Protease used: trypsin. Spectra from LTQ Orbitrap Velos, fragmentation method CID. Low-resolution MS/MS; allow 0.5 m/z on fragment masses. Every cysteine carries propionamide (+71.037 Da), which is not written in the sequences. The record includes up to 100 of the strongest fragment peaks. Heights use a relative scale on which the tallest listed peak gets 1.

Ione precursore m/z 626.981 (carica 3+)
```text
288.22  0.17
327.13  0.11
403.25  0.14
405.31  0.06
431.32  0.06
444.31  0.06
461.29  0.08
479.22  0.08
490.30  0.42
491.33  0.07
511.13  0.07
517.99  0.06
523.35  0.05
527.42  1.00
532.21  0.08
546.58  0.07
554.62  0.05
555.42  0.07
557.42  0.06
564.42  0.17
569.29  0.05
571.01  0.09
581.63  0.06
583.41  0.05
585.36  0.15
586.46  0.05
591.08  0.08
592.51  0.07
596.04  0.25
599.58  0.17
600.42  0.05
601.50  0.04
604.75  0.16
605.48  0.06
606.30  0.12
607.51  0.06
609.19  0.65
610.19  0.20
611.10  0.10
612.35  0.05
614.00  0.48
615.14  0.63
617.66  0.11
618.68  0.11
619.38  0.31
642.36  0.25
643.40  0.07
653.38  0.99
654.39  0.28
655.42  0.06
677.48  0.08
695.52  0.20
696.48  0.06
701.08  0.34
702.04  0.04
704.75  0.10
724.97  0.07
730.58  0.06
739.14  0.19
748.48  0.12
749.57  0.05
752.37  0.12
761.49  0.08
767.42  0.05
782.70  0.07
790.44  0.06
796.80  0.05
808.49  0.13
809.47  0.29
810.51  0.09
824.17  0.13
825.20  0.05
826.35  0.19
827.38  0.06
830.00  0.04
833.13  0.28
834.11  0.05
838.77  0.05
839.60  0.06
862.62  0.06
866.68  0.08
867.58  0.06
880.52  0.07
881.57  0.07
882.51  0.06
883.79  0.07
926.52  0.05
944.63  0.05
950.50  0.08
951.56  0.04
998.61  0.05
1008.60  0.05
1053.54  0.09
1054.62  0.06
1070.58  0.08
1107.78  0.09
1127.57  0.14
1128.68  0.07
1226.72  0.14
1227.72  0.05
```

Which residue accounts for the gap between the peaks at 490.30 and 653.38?
Delta = 163.08; match: tyrosine (Y) (residue mass 163.06).

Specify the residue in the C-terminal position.
That is arginine (R).

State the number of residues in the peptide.
16 amino acid residues.

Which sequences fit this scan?
ITTYYPSPFGVYSDLR (0.99)

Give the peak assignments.
| m/z | ion |
|---|---|
| 288.22 | y2 |
| 403.25 | y3 |
| 461.29 | b4-H2O |
| 479.22 | b4 or y8++ |
| 490.30 | y4 |
| 491.33 | y4 13C |
| 527.42 | y9++ |
| 564.42 | b10++ |
| 571.01 | y10++ |
| 614.00 | b11++ |
| 619.38 | y11++ |
| 642.36 | b5 |
| 643.40 | b5 13C |
| 653.38 | y5 |
| 654.39 | y5 13C |
| 695.52 | b12++ |
| 701.08 | y12++ |
| 739.14 | b13++ |
| 752.37 | y6 |
| 808.49 | b7-H2O |
| 809.47 | y7 |
| 810.51 | y7 13C |
| 826.35 | b7 |
| 827.38 | b7 13C |
| 833.13 | y14++ |
| 1053.54 | y9 |
| 1054.62 | y9 13C |
| 1070.58 | b9 |
| 1127.57 | b10 |
| 1128.68 | b10 13C |
| 1226.72 | b11 |
| 1227.72 | b11 13C |

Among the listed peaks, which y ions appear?
y2, y3, y4, y5, y6, y7, y9, y10, y11, y12 and y14.

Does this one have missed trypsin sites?
Missed cleavages: none.

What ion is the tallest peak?
The signal at m/z 527.42 is annotated y9++: the last 9 residues (PFGVYSDLR), charge 2+.